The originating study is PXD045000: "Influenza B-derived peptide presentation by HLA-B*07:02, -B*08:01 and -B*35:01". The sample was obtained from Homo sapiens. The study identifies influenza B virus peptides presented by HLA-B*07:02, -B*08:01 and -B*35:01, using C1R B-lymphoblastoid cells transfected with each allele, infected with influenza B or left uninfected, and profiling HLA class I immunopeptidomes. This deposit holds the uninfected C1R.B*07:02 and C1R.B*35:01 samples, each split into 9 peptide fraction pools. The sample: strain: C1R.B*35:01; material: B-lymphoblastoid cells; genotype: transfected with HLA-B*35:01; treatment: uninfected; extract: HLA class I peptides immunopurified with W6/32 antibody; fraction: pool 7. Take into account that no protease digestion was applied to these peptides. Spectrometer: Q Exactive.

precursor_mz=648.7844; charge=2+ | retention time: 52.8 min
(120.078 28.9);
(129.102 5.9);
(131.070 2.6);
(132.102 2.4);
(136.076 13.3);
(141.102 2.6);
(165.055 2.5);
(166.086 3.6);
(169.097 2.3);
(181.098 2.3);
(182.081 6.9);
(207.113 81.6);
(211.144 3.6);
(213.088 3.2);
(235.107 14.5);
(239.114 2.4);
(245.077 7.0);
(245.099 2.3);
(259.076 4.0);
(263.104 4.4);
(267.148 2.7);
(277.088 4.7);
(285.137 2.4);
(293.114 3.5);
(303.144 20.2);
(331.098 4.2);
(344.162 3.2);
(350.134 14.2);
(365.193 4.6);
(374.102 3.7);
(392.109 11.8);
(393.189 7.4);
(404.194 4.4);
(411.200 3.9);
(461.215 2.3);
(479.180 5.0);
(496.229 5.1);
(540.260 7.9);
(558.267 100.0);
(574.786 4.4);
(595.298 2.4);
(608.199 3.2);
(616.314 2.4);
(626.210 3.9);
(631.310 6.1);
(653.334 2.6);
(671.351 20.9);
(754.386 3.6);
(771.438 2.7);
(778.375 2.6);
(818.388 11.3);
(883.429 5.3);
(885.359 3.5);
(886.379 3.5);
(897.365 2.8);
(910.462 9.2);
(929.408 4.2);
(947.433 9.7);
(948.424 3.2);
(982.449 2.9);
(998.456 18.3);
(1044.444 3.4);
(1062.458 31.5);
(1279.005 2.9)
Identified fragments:
166.086 y1 +F
303.144 y2 +H
404.194 y3 +T
461.215 y4 +G
558.267 y5 +P
671.351 y6 +L
818.388 y7 +M(+15.99)
947.433 y8 +E
1062.458 y9 +D
235.107 b2 +SF
350.134 b3 +D
479.180 b4 +E
626.210 b5 +M(+15.99)
285.137 y2-H2O
540.260 y5-H2O
653.334 y6-H2O
754.386 y7-CH4SO
883.429 y8-CH4SO
929.408 y8-H2O
998.456 y9-CH4SO
1044.444 y9-H2O
608.199 b5-H2O
207.113 a2
211.144 internal-LP
239.114 internal-TH
245.077 internal-DE
259.076 internal-EM(+15.99)-H2O
263.104 internal-FD
277.088 internal-EM(+15.99)
374.102 internal-DEM(+15.99)-H2O
392.109 internal-DEM(+15.99)
393.189 internal-PGTH
Likeliest peptide: SFDEM(+15.99)LPGTHF
How sure: 0.99
Chemical formula: C58H81N13O19S | Protein match: 2-oxoglutarate dehydrogenase complex component E1 (OGDH, Q02218) | Protein positions: 871-881 | Organism: Homo sapiens | Residues the ladder does not order: S1-F2